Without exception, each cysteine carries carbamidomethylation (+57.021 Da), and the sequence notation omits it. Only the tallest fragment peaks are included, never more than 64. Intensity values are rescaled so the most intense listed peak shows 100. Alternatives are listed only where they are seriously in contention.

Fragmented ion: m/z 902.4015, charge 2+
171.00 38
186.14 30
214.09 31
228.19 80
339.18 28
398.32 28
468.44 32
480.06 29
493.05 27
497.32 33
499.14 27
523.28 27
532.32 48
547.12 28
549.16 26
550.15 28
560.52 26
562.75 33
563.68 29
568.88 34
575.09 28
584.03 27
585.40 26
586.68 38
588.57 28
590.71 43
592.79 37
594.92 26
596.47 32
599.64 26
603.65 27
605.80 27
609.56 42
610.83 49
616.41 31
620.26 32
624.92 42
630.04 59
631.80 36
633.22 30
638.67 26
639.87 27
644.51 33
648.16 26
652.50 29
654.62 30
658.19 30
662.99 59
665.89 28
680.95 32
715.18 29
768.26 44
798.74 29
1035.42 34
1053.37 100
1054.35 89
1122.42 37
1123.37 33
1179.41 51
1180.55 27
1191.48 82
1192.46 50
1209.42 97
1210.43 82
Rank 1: GLLNVSS[+79.9663]PSTSGMGSSSR, good
Elemental formula: C68H119N22O31PS
Monoisotopic mass: 1802.7870 Da
Precursor mass error: +0.8 ppm
Explained intensity: 25%
Protein match: Protein REVEILLE 8 (RVE8, Q8RWU3)
Residues: 176-193
Precursor neutral mass: 1802.788 Da
Stretches of unproven order: G1-L2, L3-N4, P8-T10, S11-M13, G14-R18
Labelled peaks:
m/z 493.05: y5
m/z 768.26: y8
m/z 1053.37: y11
m/z 610.83: y12^2
m/z 171.00: b2
m/z 398.32: b4
m/z 497.32: b5
m/z 584.03: b6
m/z 1122.42: y12-H3PO4
m/z 1209.42: y13-H3PO4
m/z 480.06: b5-NH3
m/z 654.62: y13^2 or y14-H3PO4^2
m/z 1210.43: y13-H3PO4 iso1

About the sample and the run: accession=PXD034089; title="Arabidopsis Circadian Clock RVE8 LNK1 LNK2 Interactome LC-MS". Source species: Arabidopsis thaliana. Recorded for this sample: material: seedlings; medium: half-strength Murashige and Skoog agar with 1% sucrose; setting: 12 h light:12 h dark, 22 °C; treatment: RVE8-HFC bait; genotype: RVE8p::RVE8-HFC in rve8-1 mutant; time: ZT9. Acquisition instrument: Orbitrap Fusion Lumos. Low-resolution MS/MS; allow 0.5 m/z on fragment masses.